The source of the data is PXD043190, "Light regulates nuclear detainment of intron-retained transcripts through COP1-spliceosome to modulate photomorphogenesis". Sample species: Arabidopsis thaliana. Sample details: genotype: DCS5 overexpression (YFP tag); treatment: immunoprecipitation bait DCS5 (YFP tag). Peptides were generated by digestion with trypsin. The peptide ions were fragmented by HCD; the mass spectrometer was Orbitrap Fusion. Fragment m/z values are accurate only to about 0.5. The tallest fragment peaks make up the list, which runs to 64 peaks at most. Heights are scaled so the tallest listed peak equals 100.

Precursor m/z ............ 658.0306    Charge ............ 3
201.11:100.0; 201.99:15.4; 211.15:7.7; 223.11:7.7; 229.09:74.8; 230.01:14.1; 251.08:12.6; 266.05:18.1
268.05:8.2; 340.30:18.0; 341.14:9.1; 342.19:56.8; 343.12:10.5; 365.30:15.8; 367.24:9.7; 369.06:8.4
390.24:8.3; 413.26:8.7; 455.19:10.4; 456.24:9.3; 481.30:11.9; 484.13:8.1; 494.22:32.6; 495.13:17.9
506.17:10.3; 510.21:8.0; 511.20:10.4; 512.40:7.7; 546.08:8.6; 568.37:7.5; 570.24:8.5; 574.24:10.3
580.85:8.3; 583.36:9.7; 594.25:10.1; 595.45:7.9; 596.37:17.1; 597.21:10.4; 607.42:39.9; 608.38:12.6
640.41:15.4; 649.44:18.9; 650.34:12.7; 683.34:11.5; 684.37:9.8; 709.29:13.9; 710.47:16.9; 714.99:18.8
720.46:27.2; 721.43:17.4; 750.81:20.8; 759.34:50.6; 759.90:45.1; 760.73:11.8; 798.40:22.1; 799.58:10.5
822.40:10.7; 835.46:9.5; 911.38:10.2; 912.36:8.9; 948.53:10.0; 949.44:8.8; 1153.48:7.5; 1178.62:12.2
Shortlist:
  DIILPPAVEIIDNTQHIA | very high
PTMs: none
Monoisotopic mass: 1971.0677 Da
Error: +1.2 ppm
Bond coverage: 11 of 17
Source protein: DNA-directed RNA polymerase subunit alpha (rpoA, P56762)
Taxon: Arabidopsis thaliana
Termini: one end was not made by the enzyme
Labelled peaks:
201.11:100.0 "a2"; 201.99:15.4 "?"; 211.15:7.7 "b2-H2O"; 223.11:7.7 "?"; 229.09:74.8 "b2"; 230.01:14.1 "?"; 251.08:12.6 "?"; 266.05:18.1 "?"
268.05:8.2 "?"; 340.30:18.0 "y3"; 341.14:9.1 "?"; 342.19:56.8 "b3"; 343.12:10.5 "?"; 365.30:15.8 "?"; 367.24:9.7 "?"; 369.06:8.4 "?"
390.24:8.3 "?"; 413.26:8.7 "?"; 455.19:10.4 "b4"; 456.24:9.3 "?"; 481.30:11.9 "?"; 484.13:8.1 "?"; 494.22:32.6 "?"; 495.13:17.9 "?"
506.17:10.3 "?"; 510.21:8.0 "?"; 511.20:10.4 "?"; 512.40:7.7 "?"; 546.08:8.6 "?"; 568.37:7.5 "y10-H2O 2+"; 570.24:8.5 "?"; 574.24:10.3 "?"
580.85:8.3 "?"; 583.36:9.7 "?"; 594.25:10.1 "?"; 595.45:7.9 "?"; 596.37:17.1 "?"; 597.21:10.4 "?"; 607.42:39.9 "?"; 608.38:12.6 "?"
640.41:15.4 "?"; 649.44:18.9 "b6"; 650.34:12.7 "?"; 683.34:11.5 "y6"; 684.37:9.8 "?"; 709.29:13.9 "?"; 710.47:16.9 "?"; 714.99:18.8 "?"
720.46:27.2 "b7"; 721.43:17.4 "?"; 750.81:20.8 "?"; 759.34:50.6 "y14 2+"; 759.90:45.1 "?"; 760.73:11.8 "?"; 798.40:22.1 "y7"; 799.58:10.5 "y7 isotope"
822.40:10.7 "?"; 835.46:9.5 "?"; 911.38:10.2 "y8"; 912.36:8.9 "?"; 948.53:10.0 "b9"; 949.44:8.8 "?"; 1153.48:7.5 "y10"; 1178.62:12.2 "?"